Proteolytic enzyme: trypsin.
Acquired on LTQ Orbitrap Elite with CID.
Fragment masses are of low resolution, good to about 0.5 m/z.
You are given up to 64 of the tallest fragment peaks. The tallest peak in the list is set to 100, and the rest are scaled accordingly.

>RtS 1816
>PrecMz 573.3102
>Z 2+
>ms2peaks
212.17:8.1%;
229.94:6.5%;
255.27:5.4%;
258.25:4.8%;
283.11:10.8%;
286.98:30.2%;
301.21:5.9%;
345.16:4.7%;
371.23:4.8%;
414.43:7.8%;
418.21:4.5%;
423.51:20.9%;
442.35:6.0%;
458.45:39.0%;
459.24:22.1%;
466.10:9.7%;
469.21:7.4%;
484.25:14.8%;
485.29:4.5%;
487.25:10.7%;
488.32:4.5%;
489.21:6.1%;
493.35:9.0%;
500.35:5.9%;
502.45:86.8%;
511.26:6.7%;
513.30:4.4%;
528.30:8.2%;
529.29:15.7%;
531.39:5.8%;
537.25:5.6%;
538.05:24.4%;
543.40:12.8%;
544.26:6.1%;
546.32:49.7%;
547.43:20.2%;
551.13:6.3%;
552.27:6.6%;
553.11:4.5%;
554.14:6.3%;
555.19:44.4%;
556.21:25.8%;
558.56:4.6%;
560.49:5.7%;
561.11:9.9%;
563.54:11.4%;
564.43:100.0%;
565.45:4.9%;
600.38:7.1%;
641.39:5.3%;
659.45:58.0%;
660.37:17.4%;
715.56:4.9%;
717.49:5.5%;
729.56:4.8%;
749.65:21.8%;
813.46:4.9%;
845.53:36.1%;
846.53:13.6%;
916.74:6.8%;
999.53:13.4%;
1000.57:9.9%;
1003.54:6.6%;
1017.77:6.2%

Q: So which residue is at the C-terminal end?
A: Lysine, written K.

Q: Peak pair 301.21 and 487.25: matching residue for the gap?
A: With a residue mass of 186.08, tryptophan (W) matches the gap of 186.04.

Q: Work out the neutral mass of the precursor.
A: 1144.606 Da, from (m/z − 1.00728) × 2.

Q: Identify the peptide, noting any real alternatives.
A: AASAWIGRGEK
Posterior probability: 99%

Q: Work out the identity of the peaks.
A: {"564.43": "parent-H2O++", "502.45": "y(9)++", "659.45": "y(6)", "546.32": "y(5)", "845.53": "y(7)", "538.05": "y(10)++", "423.51": "y(7)++", "547.43": "y(5) iso1", "660.37": "y(6) iso1", "846.53": "y(7) iso1", "999.53": "b(10)", "283.11": "b(4)-H2O", "487.25": "b(5)", "1000.57": "b(10) iso1", "493.35": "y(9)-H2O++", "528.30": "y(5)-H2O", "212.17": "b(3)-H2O", "469.21": "b(5)-H2O", "600.38": "b(6)", "1003.54": "y(9)", "489.21": "y(4)", "301.21": "b(4)", "641.39": "y(6)-H2O", "813.46": "b(8)", "258.25": "y(2)-H2O", "488.32": "b(5) iso1"}

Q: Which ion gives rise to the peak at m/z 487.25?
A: At m/z 487.25: b(5), corresponding to the first 5 residues (AASAW), charge 1+.